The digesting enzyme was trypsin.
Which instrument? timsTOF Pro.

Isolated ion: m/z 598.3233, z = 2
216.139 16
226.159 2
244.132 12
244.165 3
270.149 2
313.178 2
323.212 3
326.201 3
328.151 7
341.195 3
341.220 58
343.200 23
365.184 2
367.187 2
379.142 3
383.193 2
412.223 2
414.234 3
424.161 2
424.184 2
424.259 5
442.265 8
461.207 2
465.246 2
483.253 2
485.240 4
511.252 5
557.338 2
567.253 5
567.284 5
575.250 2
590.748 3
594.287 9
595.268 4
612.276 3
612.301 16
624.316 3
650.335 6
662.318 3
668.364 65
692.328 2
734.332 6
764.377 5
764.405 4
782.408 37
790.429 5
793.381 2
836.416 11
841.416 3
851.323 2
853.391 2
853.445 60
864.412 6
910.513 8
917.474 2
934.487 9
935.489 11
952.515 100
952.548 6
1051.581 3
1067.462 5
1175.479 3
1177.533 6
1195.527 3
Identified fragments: 216.139 [a2], 244.132 [b2], 244.165 [y2], 323.212 [y3-H2O], 328.151 [int(PET)], 341.220 [y3], 343.200 [b3], 383.193 [y7-NH3++], 414.234 [b4], 424.259 [y4-H2O], 442.265 [y4], 511.252 [b5-NH3], 668.364 [y6], 764.405 [y7-H2O], 782.408 [y7], 836.416 [y8-NH3], 853.445 [y8], 935.489 [y9-NH3], 952.515 [y9], 1051.581 [y10]
Peptide call: [+57.0215]-SVVANPETPPK
Chance of being right: 75%
Neutral mass: 1194.632 Da